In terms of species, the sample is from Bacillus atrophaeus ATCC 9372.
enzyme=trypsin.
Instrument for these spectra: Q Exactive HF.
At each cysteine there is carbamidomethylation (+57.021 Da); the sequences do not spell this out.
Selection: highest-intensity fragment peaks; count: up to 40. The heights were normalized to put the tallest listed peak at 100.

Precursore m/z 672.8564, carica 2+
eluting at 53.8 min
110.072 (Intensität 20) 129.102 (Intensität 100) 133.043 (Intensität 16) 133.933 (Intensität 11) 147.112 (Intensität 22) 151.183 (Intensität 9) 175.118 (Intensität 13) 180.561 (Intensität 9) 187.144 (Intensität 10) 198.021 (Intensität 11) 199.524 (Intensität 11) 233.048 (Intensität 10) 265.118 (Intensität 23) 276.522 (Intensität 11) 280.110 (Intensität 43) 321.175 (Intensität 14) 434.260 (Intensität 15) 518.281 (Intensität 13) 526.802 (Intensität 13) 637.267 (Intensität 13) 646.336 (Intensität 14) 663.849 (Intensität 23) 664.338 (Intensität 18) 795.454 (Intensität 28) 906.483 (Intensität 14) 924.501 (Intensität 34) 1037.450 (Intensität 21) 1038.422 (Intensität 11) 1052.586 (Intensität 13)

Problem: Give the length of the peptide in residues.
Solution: It has 11 residues.

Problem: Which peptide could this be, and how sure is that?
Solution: EYKEYVVLSSK
How sure: firm

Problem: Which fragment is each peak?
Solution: y1-H2O (129.10) | y1 (147.11) | a2 (265.12) | y3 (321.18) | y4 (434.26) | y9^2 (526.80) | p-H2O^2 (663.85) | p-NH3^2 (664.34) | y7 (795.45) | y8-H2O (906.48) | y8 (924.50) | y9 (1052.59)